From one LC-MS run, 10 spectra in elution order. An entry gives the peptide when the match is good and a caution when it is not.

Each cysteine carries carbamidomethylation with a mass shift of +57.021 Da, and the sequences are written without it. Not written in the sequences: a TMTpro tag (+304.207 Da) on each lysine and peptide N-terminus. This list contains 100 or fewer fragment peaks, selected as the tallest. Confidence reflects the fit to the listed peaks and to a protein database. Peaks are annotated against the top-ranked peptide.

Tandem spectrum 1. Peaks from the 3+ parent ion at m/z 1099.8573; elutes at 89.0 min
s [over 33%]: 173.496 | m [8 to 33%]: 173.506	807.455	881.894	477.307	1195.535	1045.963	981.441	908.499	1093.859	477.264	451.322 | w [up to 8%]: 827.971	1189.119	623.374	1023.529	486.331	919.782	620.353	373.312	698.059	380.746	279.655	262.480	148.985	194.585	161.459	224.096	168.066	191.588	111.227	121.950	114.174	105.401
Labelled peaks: 451.322: y1, 623.374: y3, 807.455: y5, 881.894: b13^2+, 908.499: y6, 981.441: b15^2+, 1023.529: y7, 1045.963: b16^2+, 1093.859: parent-18^3+, 1195.535: b19^2+
Proposed sequence: EEGGENRDQAQEDAQEIADTPSGDK
Certainty: strong, 90%
Alternative assignments: none in contention
Protein: Annexin (Anxa6, F8WIT2) | Order not fixed by the main ion series: E1-D13, A14-Q15, I17-A18, P21-S22, G23-D24

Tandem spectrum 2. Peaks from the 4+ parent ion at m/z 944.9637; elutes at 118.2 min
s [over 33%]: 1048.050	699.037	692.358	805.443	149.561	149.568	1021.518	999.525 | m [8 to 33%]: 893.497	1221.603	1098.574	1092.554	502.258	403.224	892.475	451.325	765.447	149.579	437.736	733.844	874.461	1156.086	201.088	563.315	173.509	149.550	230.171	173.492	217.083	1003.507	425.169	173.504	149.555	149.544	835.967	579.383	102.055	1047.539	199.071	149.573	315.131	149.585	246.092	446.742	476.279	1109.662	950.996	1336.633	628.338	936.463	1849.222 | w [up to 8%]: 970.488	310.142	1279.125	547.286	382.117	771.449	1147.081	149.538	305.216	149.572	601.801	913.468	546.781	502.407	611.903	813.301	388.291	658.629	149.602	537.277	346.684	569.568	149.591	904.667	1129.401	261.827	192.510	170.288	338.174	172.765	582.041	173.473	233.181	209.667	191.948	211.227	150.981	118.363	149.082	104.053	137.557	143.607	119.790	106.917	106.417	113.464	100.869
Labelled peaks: 102.055: immonium E, 104.053: immonium M, 199.071: internal SE-18, 201.088: internal EA, 217.083: internal SE, 246.092: internal NM, 305.216: whole tag, 310.142: internal PPD, 315.131: internal AEN, 425.169: internal PPDD, 451.325: y1, 476.279: b2, 563.315: b3, 579.383: y2, 692.358: b4, 699.037: y14^3+, 765.447: y4, 771.449: y9^2+, 805.443: b5, 835.967: y10^2+, 874.461: b6-18, 892.475: b6, 950.996: y12^2+, 999.525: y13^2+, 1003.507: b7-18, 1021.518: b7, 1048.050: y14^2+, 1092.554: b8, 1098.574: y15^2+, 1147.081: y16-18^2+, 1156.086: y16^2+, 1221.603: b9
Proposed sequence: GNSELSEAENMDTPPDDESKEGAGEQK
Certainty: very strong, 99%
Alternative assignments: none in contention
Protein: Interleukin enhancer-binding factor 3 (Ilf3, Q9Z1X4) | Order not fixed by the main ion series: G1-N2, N10-M11, S19-A23, G24-E25

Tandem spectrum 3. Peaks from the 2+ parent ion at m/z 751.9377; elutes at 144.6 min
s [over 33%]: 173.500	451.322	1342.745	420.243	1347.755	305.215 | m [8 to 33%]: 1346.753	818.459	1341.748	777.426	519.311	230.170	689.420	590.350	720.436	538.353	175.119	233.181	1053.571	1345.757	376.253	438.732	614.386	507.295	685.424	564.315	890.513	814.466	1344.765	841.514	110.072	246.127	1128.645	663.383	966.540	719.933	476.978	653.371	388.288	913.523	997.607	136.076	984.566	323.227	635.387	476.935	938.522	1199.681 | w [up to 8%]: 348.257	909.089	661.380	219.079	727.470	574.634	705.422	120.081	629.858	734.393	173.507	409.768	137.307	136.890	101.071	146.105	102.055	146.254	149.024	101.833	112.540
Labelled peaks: 102.055: immonium E, 120.081: immonium F, 305.215: whole tag, 420.243: b1, 451.322: y1, 519.311: b2, 538.353: y2, 590.350: b3, 685.424: y3, 689.420: b4, 814.466: y4, 818.459: b5, 984.566: y6
Proposed sequence: DVAVEFSK
Certainty: very strong, 99%
Alternative assignments: none in contention
Protein: Zinc finger protein 9 (Zfp9, Q8BIS1) | Order not fixed by the main ion series: none

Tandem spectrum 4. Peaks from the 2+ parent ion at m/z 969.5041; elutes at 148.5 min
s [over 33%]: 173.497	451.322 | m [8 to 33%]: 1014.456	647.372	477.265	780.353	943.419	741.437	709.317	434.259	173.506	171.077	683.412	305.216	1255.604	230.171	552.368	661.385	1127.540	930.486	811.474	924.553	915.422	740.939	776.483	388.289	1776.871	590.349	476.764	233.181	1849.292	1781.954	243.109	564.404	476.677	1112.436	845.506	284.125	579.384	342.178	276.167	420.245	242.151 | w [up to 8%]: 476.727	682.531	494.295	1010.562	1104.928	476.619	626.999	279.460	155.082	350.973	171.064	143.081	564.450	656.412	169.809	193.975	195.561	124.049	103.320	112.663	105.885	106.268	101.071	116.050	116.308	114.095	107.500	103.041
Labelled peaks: 101.071: immonium Q, 305.216: whole tag, 420.245: b1, 451.322: y1, 552.368: y2, 683.412: y3, 709.317: b3, 780.353: b4, 811.474: y4, 915.422: a5, 924.553: y5, 943.419: b5, 1014.456: b6, 1127.540: b7, 1255.604: b8
Proposed sequence: DCEAYALQMTK
Certainty: very strong, 99%
Alternative assignments: none in contention
Order not fixed by the main ion series: C2-E3

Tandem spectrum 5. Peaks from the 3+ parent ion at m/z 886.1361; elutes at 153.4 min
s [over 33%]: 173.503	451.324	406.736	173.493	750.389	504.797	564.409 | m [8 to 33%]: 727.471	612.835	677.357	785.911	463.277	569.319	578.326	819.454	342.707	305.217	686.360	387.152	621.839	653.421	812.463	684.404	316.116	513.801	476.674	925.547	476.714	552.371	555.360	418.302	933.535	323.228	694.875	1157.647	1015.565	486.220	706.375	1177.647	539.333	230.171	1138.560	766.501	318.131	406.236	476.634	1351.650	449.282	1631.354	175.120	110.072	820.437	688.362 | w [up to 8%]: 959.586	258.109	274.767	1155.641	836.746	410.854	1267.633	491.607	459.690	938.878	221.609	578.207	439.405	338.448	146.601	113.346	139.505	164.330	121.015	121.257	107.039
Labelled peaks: 110.072: immonium H, 258.109: internal EQ, 305.217: whole tag, 318.131: internal TES, 342.707: b3^2+, 406.736: b4^2+, 418.302: b1, 451.324: y1, 463.277: b5^2+, 504.797: b6-18^2+, 513.801: b6^2+, 555.360: b2, 564.409: y2, 569.319: b7-18^2+, 578.326: b7^2+, 612.835: b8-18^2+, 621.839: b8^2+, 677.357: b9-18^2+, 684.404: b3, 686.360: b9^2+, 727.471: y3, 750.389: b10^2+, 785.911: b11^2+, 812.463: b4, 925.547: b5, 1015.565: y5, 1155.641: b7, 1157.647: y7
Proposed sequence: LHEQLTESEQAAQCYIK
Certainty: very strong, 99%
Alternative assignments: none in contention
Protein: Cell division cycle protein 23 homolog (Cdc23, Q8BGZ4) | Order not fixed by the main ion series: Q13-C14

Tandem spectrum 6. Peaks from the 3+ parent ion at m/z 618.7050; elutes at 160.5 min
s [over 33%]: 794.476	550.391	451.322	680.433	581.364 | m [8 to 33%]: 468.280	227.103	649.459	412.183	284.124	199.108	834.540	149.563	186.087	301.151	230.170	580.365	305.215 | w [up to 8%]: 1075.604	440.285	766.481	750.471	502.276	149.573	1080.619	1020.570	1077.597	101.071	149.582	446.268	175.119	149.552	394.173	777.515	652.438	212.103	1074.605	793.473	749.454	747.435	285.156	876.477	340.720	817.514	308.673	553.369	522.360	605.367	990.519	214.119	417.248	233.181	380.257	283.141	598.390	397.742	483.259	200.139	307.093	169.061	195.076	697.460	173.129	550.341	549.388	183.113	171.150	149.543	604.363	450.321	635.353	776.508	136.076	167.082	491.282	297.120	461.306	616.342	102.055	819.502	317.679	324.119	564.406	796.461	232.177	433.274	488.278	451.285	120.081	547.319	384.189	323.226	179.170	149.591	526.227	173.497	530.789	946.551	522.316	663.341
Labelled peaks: 101.071: immonium Q, 102.055: immonium E, 136.076: immonium Y, 186.087: internal GQ, 199.108: internal PE-28, 212.103: internal NP, 214.119: internal VN, 227.103: internal PE, 284.124: internal PEG, 285.156: internal GQV, 305.215: whole tag, 412.183: internal PEGQ, 440.285: a1, 451.322: y1, 468.280: b1, 550.391: y2, 553.369: a2, 581.364: b2, 649.459: y3, 652.438: a3, 680.433: b3, 766.481: a4, 777.515: y4, 794.476: b4, 817.514: y5-17, 834.540: y5, 946.551: y6-17, 1020.570: b6, 1077.597: b7
Proposed sequence: YLVNPEGQVVK
Certainty: very strong, 99%
Alternative assignments: none in contention
Protein: Probable glutathione peroxidase 8 (Gpx8, Q9D7B7) | Order not fixed by the main ion series: P5-E6

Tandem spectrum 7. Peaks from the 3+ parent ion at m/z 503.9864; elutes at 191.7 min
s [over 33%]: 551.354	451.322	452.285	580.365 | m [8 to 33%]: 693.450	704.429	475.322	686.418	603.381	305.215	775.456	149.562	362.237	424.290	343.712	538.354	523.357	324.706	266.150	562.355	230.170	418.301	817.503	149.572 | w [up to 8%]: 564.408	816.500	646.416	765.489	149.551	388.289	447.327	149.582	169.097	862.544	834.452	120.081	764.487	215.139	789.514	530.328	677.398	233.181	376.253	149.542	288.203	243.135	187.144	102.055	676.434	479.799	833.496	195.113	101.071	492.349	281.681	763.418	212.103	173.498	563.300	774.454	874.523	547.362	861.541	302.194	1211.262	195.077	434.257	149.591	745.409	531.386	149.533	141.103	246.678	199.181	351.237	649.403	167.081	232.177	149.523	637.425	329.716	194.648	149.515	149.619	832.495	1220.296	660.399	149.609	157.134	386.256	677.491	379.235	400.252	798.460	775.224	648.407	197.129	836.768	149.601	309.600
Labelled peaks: 101.071: immonium Q, 102.055: immonium E, 281.681: y2-18^2+, 305.215: whole tag, 362.237: b1, 447.327: a2, 451.322: y1, 475.322: b2, 562.355: y2-18, 580.365: y2, 603.381: b3, 676.434: a4, 686.418: b4-18, 693.450: y3, 704.429: b4, 789.514: y4-17
Proposed sequence: GIQTLLEK
Certainty: very strong, 98%
Alternative assignments: none in contention
Protein: Pumilio homolog 3 (Pum3, Q8BKS9) | Order not fixed by the main ion series: none
Another precursor seems to contribute: FVPPALEK [z=3] - 551.354: b2, 648.407: b3, 764.487: y4, 816.500: b5, 861.541: y5

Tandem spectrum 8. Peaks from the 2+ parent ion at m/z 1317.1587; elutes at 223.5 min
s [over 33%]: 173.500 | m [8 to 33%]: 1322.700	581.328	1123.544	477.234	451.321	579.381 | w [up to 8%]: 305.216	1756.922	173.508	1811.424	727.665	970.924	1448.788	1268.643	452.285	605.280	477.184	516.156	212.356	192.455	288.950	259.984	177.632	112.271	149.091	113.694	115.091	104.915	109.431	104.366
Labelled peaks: 305.216: whole tag, 451.321: y1, 452.285: b1, 579.381: y2, 581.328: b2, 1123.544: b7, 1322.700: y8
Proposed sequence: FEGPCIDSTPWTTEEQK
Certainty: strong, 90%
Alternative assignments: none in contention
Protein: DnaJ homolog subfamily C member 2 (Dnajc2, P54103) | Order not fixed by the main ion series: G3-D7, S8-T9, P10-E15

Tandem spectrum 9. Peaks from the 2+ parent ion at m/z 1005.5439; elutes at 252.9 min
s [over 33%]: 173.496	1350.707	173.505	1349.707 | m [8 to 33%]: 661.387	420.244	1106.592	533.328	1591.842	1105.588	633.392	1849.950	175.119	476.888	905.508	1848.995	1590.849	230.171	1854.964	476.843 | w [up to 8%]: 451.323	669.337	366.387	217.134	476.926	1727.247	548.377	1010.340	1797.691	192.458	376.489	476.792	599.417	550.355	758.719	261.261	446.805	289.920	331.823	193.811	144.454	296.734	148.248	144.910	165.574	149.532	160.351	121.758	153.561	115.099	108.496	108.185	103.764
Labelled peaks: 175.119: y1, 420.244: b1, 533.328: b2, 633.392: a3, 661.387: b3, 669.337: internal PVCQAL, 905.508: b5, 1105.588: y9, 1106.592: y9 isotope, 1349.707: y11, 1350.707: y11 isotope, 1590.849: y13, 1591.842: y13 isotope
Proposed sequence: DLQPFPVCQALVYR
Certainty: weak, 45%
Alternative assignments: DLQPFPVCQAIVYR [weak, 45%]

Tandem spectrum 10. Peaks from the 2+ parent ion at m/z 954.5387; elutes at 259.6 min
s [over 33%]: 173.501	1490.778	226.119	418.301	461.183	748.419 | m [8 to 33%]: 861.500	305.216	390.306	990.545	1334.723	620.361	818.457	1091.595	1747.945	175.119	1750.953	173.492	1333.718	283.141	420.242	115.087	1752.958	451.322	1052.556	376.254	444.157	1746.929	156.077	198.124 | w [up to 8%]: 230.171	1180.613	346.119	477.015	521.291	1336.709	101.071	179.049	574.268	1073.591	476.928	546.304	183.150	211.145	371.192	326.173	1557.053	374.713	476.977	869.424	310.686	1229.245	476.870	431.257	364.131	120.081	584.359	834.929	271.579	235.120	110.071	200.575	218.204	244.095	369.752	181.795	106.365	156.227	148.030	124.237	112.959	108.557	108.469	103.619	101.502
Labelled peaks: 101.071: immonium Q, 120.081: immonium F, 175.119: y1, 305.216: whole tag, 390.306: a1, 418.301: b1, 818.457: y7, 1052.556: y9, 1073.591: b8-17, 1180.613: y10, 1336.709: y12, 1490.778: y14
Proposed sequence: LPGGVQSFPQFSALR
Certainty: strong, 90%
Alternative assignments: none in contention
Protein: E3 ubiquitin-protein ligase HUWE1 (Huwe1, Q7TMY8) | Order not fixed by the main ion series: P2-G3, G4-V5, S7-F8, P9-L14

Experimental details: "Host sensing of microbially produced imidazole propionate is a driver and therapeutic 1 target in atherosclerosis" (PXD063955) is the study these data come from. Species: Mus musculus. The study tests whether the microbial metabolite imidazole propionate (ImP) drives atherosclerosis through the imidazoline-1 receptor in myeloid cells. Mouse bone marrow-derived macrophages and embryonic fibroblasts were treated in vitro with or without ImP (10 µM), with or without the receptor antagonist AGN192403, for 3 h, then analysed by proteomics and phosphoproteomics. Proteins were proteolysed with trypsin. The instrument was Orbitrap Fusion, and the fragmentation method was HCD.